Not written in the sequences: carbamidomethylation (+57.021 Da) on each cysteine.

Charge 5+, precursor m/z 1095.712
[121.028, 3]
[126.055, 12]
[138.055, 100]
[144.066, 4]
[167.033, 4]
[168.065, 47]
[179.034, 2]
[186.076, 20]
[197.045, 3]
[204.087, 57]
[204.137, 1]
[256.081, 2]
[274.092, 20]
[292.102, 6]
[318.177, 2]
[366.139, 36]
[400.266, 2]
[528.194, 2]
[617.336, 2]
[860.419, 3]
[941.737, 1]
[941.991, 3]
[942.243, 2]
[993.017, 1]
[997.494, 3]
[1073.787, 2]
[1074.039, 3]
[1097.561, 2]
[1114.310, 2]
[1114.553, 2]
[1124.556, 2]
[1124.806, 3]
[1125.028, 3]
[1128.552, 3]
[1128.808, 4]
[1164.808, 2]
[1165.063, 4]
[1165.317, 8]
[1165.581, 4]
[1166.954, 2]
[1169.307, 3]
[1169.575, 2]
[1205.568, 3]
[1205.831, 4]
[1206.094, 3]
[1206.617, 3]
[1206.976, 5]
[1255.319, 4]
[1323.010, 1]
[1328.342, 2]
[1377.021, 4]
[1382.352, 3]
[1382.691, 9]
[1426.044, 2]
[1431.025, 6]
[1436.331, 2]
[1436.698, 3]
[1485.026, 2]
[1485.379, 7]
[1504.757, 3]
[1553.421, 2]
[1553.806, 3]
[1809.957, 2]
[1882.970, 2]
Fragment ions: no assignments
Candidate sequences: none found
Precursor neutral mass: 5473.524 Da

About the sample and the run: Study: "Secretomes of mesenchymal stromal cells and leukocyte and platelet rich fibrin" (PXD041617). Sampled organism(s): Homo sapiens. Sample conditions: material: L-PRF conditioned medium; extract: conditioned medium, 3 kDa ultrafiltration. Proteins were proteolysed with trypsin. The spectra come from LTQ Orbitrap Elite, and fragmentation was by HCD.